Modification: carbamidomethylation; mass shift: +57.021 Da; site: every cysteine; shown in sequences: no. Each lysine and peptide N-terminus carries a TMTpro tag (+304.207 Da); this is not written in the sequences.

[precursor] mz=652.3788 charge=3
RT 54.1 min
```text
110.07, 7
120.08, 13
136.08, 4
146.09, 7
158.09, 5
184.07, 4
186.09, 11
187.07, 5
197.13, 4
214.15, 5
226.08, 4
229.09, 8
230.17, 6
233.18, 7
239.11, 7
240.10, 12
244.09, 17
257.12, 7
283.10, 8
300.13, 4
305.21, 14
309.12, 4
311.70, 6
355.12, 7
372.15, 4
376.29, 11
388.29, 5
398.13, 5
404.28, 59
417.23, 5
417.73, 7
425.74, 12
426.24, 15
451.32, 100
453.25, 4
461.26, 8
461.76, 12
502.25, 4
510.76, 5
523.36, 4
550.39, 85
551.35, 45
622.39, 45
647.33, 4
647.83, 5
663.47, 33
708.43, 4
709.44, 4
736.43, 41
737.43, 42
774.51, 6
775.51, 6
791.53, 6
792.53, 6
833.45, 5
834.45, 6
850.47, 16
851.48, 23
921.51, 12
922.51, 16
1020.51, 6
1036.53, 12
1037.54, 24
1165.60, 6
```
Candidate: VFANNADQQLVK
Estimated confidence: 0.99
Elemental formula: C75[13C]14H145N19[15N]4O25 | Error: +0.6 ppm | Explained intensity: 65% | Bonds covered: 11 of 11 | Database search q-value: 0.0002 | Species: Homo sapiens | Measured neutral mass: 1954.115 Da | Stretches of unproven order: none
Assigned peaks:
120.08  immonium F
158.09  int(AN-CO)
186.09  int(AN)
187.07  int(AD)
229.09  int(NN)
244.09  int(DQ)
257.12  int(QQ)
300.13  int(ANN)
305.21  whole tag
372.15  int(DQQ)
376.29  a1
404.28  b1
451.32  y1
523.36  a2
550.39  y2
551.35  b2
622.39  b3
663.47  y3
708.43  a4
736.43  b4
774.51  y4-NH3
791.53  y4
792.53  y4+i
833.45  b5-NH3
850.47  b5
921.51  b6
1036.53  b7

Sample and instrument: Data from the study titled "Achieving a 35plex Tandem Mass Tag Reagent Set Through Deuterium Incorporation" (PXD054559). Organism of origin: Homo sapiens. Sample details: material: cells. Proteins were digested with trypsin. Peptides were fragmented with HCD.